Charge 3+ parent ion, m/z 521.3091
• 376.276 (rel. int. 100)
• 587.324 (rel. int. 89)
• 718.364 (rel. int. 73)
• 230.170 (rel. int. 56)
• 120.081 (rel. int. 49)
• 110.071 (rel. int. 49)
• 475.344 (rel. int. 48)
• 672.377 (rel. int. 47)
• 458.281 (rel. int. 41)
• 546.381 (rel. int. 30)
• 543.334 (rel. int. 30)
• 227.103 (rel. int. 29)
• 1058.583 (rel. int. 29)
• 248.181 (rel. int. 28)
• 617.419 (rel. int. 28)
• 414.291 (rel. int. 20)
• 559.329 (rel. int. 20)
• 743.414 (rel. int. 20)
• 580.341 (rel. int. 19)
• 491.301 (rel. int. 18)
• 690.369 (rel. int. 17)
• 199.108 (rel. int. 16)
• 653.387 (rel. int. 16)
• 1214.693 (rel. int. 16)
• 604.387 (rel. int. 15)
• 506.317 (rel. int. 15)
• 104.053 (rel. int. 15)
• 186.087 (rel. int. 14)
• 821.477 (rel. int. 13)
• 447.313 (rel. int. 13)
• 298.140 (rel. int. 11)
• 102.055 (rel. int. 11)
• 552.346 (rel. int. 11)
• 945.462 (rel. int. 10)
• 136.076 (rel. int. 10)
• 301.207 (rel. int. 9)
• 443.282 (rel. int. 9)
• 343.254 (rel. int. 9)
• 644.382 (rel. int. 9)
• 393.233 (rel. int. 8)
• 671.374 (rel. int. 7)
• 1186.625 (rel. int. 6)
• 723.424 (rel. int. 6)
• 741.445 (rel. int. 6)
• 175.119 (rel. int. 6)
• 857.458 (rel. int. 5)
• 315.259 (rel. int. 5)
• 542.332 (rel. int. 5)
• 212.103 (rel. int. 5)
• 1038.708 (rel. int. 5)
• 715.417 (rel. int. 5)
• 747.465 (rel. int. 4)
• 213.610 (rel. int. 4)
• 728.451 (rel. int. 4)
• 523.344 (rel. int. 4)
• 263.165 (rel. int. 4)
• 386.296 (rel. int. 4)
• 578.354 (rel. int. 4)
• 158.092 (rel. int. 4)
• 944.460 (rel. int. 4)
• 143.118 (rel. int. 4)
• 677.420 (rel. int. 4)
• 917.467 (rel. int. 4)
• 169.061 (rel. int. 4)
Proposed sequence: (+229.16)-YIFPAHLDK(+229.16) [99%]
Modifications: a TMT 6/10/11-plex tag on the N-terminus and a TMT 6/10/11-plex tag on K9; Backbone bonds with an ion: 7 of 8; Protein's organism: Homo sapiens; Residues the ladder does not order: P4-A5
Matched peaks:
• 376.276 (rel. int. 100) y_1
• 587.324 (rel. int. 89) none
• 718.364 (rel. int. 73) none
• 230.170 (rel. int. 56) tag ion
• 120.081 (rel. int. 49) immonium F
• 110.071 (rel. int. 49) immonium H
• 475.344 (rel. int. 48) none
• 672.377 (rel. int. 47) none
• 458.281 (rel. int. 41) none
• 546.381 (rel. int. 30) none
• 543.334 (rel. int. 30) none
• 227.103 (rel. int. 29) none
• 1058.583 (rel. int. 29) none
• 248.181 (rel. int. 28) none
• 617.419 (rel. int. 28) none
• 414.291 (rel. int. 20) none
• 559.329 (rel. int. 20) none
• 743.414 (rel. int. 20) none
• 580.341 (rel. int. 19) none
• 491.301 (rel. int. 18) y_2
• 690.369 (rel. int. 17) none
• 199.108 (rel. int. 16) none
• 653.387 (rel. int. 16) b_3
• 1214.693 (rel. int. 16) none
• 604.387 (rel. int. 15) y_3
• 506.317 (rel. int. 15) b_2
• 104.053 (rel. int. 15) none
• 186.087 (rel. int. 14) none
• 821.477 (rel. int. 13) b_5
• 447.313 (rel. int. 13) none
• 298.140 (rel. int. 11) none
• 102.055 (rel. int. 11) none
• 552.346 (rel. int. 11) none
• 945.462 (rel. int. 10) none
• 136.076 (rel. int. 10) immonium Y
• 301.207 (rel. int. 9) none
• 443.282 (rel. int. 9) none
• 343.254 (rel. int. 9) none
• 644.382 (rel. int. 9) none
• 393.233 (rel. int. 8) b_1
• 671.374 (rel. int. 7) none
• 1186.625 (rel. int. 6) none
• 723.424 (rel. int. 6) none
• 741.445 (rel. int. 6) y_4
• 175.119 (rel. int. 6) none
• 857.458 (rel. int. 5) none
• 315.259 (rel. int. 5) none
• 542.332 (rel. int. 5) none
• 212.103 (rel. int. 5) none
• 1038.708 (rel. int. 5) none
• 715.417 (rel. int. 5) none
• 747.465 (rel. int. 4) none
• 213.610 (rel. int. 4) none
• 728.451 (rel. int. 4) none
• 523.344 (rel. int. 4) none
• 263.165 (rel. int. 4) none
• 386.296 (rel. int. 4) none
• 578.354 (rel. int. 4) none
• 158.092 (rel. int. 4) none
• 944.460 (rel. int. 4) none
• 143.118 (rel. int. 4) none
• 677.420 (rel. int. 4) none
• 917.467 (rel. int. 4) none
• 169.061 (rel. int. 4) none

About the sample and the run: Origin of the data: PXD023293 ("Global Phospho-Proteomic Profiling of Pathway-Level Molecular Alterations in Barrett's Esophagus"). Sample: Homo sapiens. Recorded for this sample: material: esophageal biopsy; multiplexed: Barrett's esophagus, paired adjacent normal and non-Barrett's control biopsies. Enzyme used for proteolysis: trypsin. The data come from Q Exactive HF-X. The peak lists were processed by MaxQuant, which moves fragments of known charge to their 1+ m/z.